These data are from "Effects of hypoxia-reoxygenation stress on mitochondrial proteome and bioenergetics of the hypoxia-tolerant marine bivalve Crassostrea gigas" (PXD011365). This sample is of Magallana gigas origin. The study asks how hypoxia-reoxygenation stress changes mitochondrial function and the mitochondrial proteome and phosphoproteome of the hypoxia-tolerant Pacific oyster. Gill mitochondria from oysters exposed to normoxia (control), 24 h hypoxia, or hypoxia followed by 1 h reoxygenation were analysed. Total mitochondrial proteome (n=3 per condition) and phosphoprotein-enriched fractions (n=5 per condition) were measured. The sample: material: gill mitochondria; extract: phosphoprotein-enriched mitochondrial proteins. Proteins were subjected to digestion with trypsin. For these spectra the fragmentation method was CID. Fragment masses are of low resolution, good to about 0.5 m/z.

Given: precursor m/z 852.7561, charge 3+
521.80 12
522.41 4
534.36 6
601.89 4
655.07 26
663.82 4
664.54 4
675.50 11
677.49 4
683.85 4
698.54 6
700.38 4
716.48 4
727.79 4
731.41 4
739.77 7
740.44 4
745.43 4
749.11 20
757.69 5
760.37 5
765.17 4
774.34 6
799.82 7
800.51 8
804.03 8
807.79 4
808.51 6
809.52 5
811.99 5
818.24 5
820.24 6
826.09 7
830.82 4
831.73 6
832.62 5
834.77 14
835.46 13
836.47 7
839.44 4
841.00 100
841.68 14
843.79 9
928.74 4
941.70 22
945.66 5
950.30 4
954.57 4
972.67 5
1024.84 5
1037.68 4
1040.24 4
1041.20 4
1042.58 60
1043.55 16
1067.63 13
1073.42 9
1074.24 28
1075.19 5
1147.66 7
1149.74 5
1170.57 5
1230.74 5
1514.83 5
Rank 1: LQQAGDSGPNVSTASTPGNVSIQEAK (confidence 90%)
Matched intensity: 37% | Cleavages seen: 8 of 25 | Precursor neutral mass: 2555.246 Da | Order not shown by the fragments: L1-D6, G8-V11, S12-A14, S15-T16, N19-V20, S21-K26
Labelled peaks:
y10	1042.58
b14-H2O++	655.07
b20++	941.70
b16-H2O++	749.11
y10 isotope	1043.55
b18++	834.77
b11	1067.63
y10++	521.80
y6	675.50
b16	1514.83
y20++	972.67
y12	1230.74
y9	945.66
y15++	745.43
b7	700.38
b8-NH3	740.44